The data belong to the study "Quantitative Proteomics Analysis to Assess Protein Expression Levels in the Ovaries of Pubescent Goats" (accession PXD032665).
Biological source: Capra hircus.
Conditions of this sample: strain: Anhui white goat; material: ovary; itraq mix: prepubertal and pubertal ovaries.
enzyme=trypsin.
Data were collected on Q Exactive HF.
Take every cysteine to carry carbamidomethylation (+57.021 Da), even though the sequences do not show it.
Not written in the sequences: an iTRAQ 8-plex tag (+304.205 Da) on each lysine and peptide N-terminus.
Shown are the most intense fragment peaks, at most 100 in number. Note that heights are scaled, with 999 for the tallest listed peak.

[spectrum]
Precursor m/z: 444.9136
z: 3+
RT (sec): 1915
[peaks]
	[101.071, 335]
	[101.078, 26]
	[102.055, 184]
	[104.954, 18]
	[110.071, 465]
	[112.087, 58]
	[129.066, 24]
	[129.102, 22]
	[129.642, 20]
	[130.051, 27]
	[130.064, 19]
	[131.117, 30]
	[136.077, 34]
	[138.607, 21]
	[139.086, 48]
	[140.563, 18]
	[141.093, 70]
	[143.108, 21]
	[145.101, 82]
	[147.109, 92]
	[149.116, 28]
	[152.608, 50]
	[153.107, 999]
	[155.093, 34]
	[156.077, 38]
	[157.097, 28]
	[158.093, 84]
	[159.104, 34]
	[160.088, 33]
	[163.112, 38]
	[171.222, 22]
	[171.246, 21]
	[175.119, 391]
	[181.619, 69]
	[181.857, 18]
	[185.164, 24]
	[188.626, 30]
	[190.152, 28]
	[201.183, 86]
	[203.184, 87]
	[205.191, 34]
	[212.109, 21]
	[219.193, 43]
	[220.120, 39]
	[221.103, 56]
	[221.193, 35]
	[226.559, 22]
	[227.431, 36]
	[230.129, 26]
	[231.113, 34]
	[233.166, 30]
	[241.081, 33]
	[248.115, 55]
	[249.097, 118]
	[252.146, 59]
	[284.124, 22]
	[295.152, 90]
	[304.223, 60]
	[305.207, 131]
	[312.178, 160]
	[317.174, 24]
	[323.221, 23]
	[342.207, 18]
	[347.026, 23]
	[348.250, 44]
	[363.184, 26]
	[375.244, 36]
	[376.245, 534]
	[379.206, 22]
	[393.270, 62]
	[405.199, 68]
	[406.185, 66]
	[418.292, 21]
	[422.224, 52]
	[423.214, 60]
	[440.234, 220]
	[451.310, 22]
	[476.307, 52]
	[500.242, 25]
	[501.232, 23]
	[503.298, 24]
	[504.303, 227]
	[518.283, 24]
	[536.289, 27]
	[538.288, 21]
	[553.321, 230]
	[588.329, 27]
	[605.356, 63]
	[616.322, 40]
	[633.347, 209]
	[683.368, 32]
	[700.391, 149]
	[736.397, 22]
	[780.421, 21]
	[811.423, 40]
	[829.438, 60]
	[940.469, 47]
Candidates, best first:
1) AQEFLQHR	almost certain, 99%
PTMs: only the fixed ones | Calculated monoisotopic mass: 1331.7253 Da | Cleavages seen: 7 of 7 | Neutral mass: 1331.719 Da | Order not shown by the fragments: none
Annotated peaks: immonium Q 101.071, immonium E 102.055, immonium H 110.071, immonium R-NH3 112.087, y1-NH3+ 158.093, y1+ 175.119, y3-NH3++ 212.109, y2-NH3+ 295.152, y2+ 312.178, a1+ 348.250, b1+ 376.245, LQH internal 379.206, y3-H2O+ 422.224, y3-NH3+ 423.214, y3+ 440.234, a2+ 476.307, b2+ 504.303, y4-NH3+ 536.289, y4+ 553.321, a3+ 605.356, b3-NH3+ 616.322, b3+ 633.347, y5-NH3+ 683.368, y5+ 700.391, b4+ 780.421, y6-H2O+ 811.423, y6+ 829.438, y7-NH3+ 940.469